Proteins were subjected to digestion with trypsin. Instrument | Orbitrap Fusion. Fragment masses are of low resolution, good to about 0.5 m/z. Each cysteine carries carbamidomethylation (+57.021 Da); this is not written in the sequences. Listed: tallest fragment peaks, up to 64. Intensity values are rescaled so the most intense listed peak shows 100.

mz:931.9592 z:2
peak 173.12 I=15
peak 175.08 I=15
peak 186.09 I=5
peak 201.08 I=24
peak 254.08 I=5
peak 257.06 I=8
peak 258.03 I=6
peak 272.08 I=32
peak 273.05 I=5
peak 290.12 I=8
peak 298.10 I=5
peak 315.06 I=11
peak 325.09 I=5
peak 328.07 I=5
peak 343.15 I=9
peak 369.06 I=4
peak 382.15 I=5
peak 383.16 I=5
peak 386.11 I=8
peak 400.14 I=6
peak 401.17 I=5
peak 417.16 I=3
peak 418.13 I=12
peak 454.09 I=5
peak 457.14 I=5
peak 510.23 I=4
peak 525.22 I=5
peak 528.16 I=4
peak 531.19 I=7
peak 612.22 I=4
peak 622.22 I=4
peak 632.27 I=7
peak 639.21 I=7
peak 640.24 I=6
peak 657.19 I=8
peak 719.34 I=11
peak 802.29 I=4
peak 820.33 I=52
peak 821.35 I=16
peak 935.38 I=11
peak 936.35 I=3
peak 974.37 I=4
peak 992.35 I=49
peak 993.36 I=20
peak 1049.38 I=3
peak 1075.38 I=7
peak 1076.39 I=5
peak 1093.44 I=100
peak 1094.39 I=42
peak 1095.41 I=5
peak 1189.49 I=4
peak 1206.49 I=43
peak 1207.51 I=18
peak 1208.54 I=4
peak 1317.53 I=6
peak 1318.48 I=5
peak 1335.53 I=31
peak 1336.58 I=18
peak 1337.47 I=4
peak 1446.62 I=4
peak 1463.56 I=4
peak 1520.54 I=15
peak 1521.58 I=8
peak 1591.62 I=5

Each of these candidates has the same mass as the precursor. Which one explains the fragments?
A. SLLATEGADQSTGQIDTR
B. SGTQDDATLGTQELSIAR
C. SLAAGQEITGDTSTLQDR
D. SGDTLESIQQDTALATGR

The answer is SLAAGQEITGDTSTLQDR, option C. The counts of b and y ions that match are 3 for A, 2 for B, 21 for C and 3 for D.

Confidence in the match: 99%
Peak labels: a2 (173.12), y1 (175.08), b2 (201.08), b3-H2O (254.08), b3 (272.08), y2 (290.12), a4 (315.06), b4-H2O (325.09), b4 (343.15), b5-H2O (382.15), y3 (418.13), b6-H2O (510.23), b6 (528.16), y4 (531.19), y5 (632.27), b7-H2O (639.21), b7 (657.19), y6 (719.34), y7-H2O (802.29), y7 (820.33), y7 isotope (821.35), y8 (935.38), y8 isotope (936.35), y9-H2O (974.37), y9 (992.35), y9 isotope (993.36), y10-H2O (1075.38), y10 (1093.44), y10 isotope (1094.39), y11-NH3 (1189.49), y11 (1206.49), y11 isotope (1207.51), y12-H2O (1317.53), y12 (1335.53), y12 isotope (1336.58), y13-NH3 (1446.62), y13 (1463.56), y14 (1520.54), y14 isotope (1521.58), y15 (1591.62)